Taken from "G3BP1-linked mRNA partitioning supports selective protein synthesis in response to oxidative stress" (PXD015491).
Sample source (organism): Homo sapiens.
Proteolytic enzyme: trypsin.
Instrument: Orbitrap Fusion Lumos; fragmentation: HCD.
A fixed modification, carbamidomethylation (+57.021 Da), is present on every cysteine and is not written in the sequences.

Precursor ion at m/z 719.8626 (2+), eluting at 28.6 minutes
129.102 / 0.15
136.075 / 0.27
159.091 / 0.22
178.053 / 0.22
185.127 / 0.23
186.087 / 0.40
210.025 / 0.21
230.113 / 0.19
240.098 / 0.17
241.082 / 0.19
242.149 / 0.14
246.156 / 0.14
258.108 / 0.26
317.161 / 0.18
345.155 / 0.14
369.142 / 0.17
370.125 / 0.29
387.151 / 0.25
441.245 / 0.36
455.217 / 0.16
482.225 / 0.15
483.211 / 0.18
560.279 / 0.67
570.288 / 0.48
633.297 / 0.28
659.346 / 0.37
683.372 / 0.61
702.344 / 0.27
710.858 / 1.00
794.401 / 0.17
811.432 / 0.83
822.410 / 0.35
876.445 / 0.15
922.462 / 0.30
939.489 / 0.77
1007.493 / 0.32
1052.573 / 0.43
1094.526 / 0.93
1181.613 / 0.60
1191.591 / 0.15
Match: QEELQQLEQQR(+10)
How sure: 99%
Modifications: a heavy SILAC label on R11
Chemical formula: C52[13C]6H97N15[15N]4O23
Monoisotopic mass: 1437.7087 Da
Explained intensity: 58%
Backbone bonds with an ion: 8 of 10
From protein: Plectin (PLEC, Q15149)
Residues: 2707-2717
Taxon: Homo sapiens
Order not shown by the fragments: Q1-E2
Assignments: 185.127 y1 | 230.113 a2 | 240.098 b2-H2O | 241.082 b2-NH3 | 242.149 internal LQ | 258.108 b2 | 369.142 b3-H2O | 370.125 b3-NH3 | 387.151 b3 | 441.245 y3 | 482.225 b4-H2O | 483.211 b4-NH3 | 570.288 y4 | 683.372 y5 | 710.858 prec-H2O^2+ | 794.401 y6-NH3 | 811.432 y6 | 922.462 y7-NH3 | 939.489 y7 | 1052.573 y8 | 1181.613 y9